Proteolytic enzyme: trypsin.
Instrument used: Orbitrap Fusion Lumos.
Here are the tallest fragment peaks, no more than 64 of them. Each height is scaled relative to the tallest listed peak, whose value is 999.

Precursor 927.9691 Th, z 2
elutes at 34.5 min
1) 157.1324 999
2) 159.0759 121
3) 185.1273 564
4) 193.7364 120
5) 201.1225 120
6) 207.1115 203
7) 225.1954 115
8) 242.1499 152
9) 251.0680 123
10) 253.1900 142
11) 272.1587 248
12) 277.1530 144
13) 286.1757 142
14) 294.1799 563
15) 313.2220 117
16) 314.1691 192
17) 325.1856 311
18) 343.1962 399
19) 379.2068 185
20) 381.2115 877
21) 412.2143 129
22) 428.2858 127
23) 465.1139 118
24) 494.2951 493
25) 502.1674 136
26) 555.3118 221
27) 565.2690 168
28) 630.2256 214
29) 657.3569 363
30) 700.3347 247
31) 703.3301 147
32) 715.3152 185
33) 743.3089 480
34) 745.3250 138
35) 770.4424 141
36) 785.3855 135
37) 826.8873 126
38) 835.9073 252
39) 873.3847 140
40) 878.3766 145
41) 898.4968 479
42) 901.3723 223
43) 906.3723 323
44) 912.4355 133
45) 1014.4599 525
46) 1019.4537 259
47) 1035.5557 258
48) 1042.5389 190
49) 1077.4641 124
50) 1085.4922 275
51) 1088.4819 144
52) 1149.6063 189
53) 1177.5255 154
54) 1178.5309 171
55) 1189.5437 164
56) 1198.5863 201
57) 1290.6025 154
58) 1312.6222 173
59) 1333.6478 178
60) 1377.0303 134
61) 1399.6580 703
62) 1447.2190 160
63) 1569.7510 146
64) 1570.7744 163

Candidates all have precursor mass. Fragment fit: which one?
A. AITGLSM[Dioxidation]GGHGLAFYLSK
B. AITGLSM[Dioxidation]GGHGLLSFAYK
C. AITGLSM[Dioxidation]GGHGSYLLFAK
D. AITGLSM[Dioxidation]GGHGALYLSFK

D.

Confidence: 90%
Identified fragments:
a2: 157.1324
y3: 381.2115
y13: 1399.6580
b2: 185.1273
y2: 294.1799
b11: 1014.4599
y4: 494.2951
y8: 898.4968
b4: 343.1962
y5: 657.3569
b4-18: 325.1856
b12: 1085.4922
y9: 1035.5557
y16(2+): 835.9073
int ITG: 272.1587
y13(2+): 700.3347
b13: 1198.5863
y11: 1149.6063
int HGAL: 379.2068
y12: 1312.6222
int GAL: 242.1499
y15: 1569.7510
y2-17: 277.1530
b3: 286.1757
y6: 770.4424
y15(2+): 785.3855
int SM[Dioxidation]: 251.0680
int TG: 159.0759
int LS: 201.1225